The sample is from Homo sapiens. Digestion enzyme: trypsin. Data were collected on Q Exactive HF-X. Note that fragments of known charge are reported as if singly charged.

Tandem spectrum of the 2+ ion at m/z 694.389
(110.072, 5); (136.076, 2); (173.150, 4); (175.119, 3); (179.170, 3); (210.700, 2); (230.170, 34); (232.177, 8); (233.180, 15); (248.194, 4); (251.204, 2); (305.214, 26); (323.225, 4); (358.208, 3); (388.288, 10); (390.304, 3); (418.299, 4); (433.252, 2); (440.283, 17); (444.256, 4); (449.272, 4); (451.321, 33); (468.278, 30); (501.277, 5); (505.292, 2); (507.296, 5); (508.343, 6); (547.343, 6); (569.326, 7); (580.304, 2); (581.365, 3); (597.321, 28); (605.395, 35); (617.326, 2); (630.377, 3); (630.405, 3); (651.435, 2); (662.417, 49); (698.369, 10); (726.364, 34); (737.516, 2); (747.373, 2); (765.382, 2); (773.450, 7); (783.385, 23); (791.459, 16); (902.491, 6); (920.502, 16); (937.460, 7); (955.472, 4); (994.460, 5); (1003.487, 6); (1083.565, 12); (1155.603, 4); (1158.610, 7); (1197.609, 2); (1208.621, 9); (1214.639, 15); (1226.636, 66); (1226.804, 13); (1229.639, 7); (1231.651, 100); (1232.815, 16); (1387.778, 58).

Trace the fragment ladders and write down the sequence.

With m/z 694.389 and charge 2+, the precursor has a neutral mass of 1386.763 Da.

The y ladder begins at 19.018 (water plus a proton) and is read from the C-terminus:
y1 451.321: +432.303 = K(+304.21)
y2 508.343: +57.022 = G
y3 605.395: +97.052 = P
y4 662.417: +57.022 = G
y5 791.459: +129.042 = E
y6 920.502: +129.043 = E
Subtracting the last y ion from MH+: 467.27 = Y with the terminal +304.21

b-ion ladder, read starting at the N-terminus, from a single proton (1.007):
b1 468.278: +467.271 = Y with the terminal +304.21
b2 597.321: +129.043 = E
b3 726.364: +129.043 = E
b4 783.385: +57.021 = G
b6 937.460: +154.075 = a gap consistent with G + P
From the final b ion to the full peptide (MH+, water subtracted): 432.30 = K(+304.21)

The matched sequence, [TMTpro]-YEEGPGK[TMTpro], has a theoretical mass of 1386.764 Da.

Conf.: 0.99
Labelled peaks: 136.08 [imm Y]; 305.21 [whole tag]; 440.28 [a(1)]; 451.32 [y(1)]; 468.28 [b(1)]; 508.34 [y(2)]; 569.33 [a(2)]; 597.32 [b(2)]; 605.40 [y(3)]; 662.42 [y(4)]; 698.37 [a(3)]; 726.36 [b(3)]; 765.38 [b(4)-H2O]; 773.45 [y(5)-H2O]; 783.39 [b(4)]; 791.46 [y(5)]; 902.49 [y(6)-H2O]; 920.50 [y(6)]; 937.46 [b(6)]; 1387.78 [precursor]